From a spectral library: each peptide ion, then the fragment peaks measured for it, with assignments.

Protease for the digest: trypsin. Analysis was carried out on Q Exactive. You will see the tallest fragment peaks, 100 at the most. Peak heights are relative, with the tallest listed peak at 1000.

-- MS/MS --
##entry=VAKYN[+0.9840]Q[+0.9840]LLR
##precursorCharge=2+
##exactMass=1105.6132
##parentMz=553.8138
  808.419	1000 (y6)
  136.076	595 (Imm-Y)
  175.119	494 (y1)
  645.355	336 (y5)
  936.515	250 (y7)
  530.329	231 (y4)
  215.139	202 (internal Q[+0.9840]L-28)
  143.118	184 (a2)
  200.139	175 (internal AK)
  177.102	165
  201.124	137
  147.112	132
  573.325	120
  187.144	96
  171.113	93 (b2)
  130.086	88
  197.129	78
  1007.546	78 (y8)
  243.133	48 (internal Q[+0.9840]L)
  901.433	44
  130.105	43
  173.128	27
  302.394	22
  442.275	21
Confidence in the match: 0.99